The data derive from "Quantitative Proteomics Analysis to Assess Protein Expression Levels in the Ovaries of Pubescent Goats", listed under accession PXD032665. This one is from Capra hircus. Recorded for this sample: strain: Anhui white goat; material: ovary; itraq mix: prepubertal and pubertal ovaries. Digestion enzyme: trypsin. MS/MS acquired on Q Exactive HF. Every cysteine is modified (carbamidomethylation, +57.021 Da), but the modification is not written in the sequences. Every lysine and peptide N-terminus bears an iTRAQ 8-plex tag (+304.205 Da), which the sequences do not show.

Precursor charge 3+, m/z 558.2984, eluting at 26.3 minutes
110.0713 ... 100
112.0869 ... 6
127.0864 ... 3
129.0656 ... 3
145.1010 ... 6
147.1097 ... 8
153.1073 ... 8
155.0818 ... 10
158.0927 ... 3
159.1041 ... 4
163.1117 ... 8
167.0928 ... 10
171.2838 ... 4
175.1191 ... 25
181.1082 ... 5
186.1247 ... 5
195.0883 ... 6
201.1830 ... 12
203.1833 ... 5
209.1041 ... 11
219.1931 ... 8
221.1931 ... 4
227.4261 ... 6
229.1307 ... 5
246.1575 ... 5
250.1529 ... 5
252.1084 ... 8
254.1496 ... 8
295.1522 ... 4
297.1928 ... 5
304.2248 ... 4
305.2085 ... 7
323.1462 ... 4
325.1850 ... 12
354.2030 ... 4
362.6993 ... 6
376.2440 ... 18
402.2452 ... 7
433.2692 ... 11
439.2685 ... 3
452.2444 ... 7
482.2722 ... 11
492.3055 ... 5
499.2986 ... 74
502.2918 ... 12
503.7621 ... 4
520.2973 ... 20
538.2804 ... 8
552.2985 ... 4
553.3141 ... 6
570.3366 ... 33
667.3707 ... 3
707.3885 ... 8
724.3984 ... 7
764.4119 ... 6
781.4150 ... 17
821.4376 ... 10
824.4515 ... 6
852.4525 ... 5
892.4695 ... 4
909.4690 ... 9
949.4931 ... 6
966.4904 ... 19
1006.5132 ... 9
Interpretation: AGSFGGAGGHAPGVAR (0.99)
Mods: only the fixed ones; Intensity explained: 82%; Cleavages seen: 14 of 15; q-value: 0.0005; Precursor neutral mass: 1671.873 Da; Peptide ends: one end was not made by the enzyme
Identified fragments:
mz,ion
110.07,Imm-H
499.30,y5
570.34,y6
175.12,y1
520.30,b3
966.49,b9
376.24,b1
781.42,b6
502.29,b3-H2O
325.19,internal APGV
482.27,y5-NH3
209.10,internal HA
433.27,b2
821.44,y9
167.09,internal GH-CO
155.08,internal PG
909.47,b8
1006.51,y12
252.11,internal GGH
707.39,y7
254.15,internal PGV
402.25,y4
724.40,b5
195.09,internal GH
824.45,a7
112.09,Imm-R-NH3
949.49,y11
764.41,y8
553.31,y6-NH3
492.31,a3
181.11,internal HA-CO
246.16,y2
250.15,y5^2+
852.45,b7
229.13,y2-NH3
323.15,internal AGGH
552.30,p-H2O^3+
892.47,y10
503.76,y12^2+
354.20,y7^2+
127.09,internal PG-CO
158.09,y1-NH3
129.07,internal GA
667.37,b4